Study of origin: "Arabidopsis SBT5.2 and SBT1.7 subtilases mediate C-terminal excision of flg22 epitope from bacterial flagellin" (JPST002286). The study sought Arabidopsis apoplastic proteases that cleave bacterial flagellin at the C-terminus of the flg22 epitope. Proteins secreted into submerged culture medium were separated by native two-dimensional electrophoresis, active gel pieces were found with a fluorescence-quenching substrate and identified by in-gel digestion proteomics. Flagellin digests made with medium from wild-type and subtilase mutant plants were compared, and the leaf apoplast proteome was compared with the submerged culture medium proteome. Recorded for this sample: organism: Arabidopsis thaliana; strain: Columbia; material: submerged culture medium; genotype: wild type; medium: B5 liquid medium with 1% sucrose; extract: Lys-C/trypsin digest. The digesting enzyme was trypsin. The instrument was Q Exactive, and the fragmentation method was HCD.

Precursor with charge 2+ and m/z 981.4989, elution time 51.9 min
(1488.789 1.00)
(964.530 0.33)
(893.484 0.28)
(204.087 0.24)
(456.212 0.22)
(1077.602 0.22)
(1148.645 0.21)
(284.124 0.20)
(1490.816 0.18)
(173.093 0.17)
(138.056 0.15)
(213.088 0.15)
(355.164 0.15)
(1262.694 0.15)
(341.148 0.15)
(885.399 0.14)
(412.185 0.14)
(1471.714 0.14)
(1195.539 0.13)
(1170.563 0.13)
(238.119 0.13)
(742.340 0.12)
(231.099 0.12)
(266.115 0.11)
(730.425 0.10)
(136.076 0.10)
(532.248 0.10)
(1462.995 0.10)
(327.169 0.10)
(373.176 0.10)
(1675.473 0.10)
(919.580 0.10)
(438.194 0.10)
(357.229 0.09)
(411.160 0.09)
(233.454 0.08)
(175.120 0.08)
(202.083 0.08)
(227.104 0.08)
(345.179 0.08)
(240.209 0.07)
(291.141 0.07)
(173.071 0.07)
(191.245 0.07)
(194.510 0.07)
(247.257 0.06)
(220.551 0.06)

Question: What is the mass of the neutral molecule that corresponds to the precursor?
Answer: By the relation M = (m/z − 1.00728) × 2, M is 1960.983 Da.

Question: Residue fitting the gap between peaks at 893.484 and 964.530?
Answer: For a gap of 71.046, the match is alanine (A), with residue mass 71.037.

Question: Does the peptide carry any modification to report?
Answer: No, none to report.

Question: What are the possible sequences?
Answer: ETAATPENALAYNTNLIR [99%]

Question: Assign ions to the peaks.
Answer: y1 (175.120), y6 (730.425), y7 (893.484), y8 (964.530), y9 (1077.602), y10 (1148.645), y11 (1262.694), y13 (1488.789), b2 (231.099), b4 (373.176), b9 (885.399), b2-H2O (213.088), b3-H2O (284.124), b4-H2O (355.164), b5-H2O (456.212), a4 (345.179), int TA (173.093), int PE (227.104), int PEN (341.148), int PENA (412.185), imm Y (136.076)

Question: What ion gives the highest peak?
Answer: The ion observed at m/z 1488.789 is y13. It represents the last 13 residues (PENALAYNTNLIR), charge 1+.

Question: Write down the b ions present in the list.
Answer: b2, b4 and b9.

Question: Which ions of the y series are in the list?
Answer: y1, y6, y7, y8, y9, y10, y11 and y13.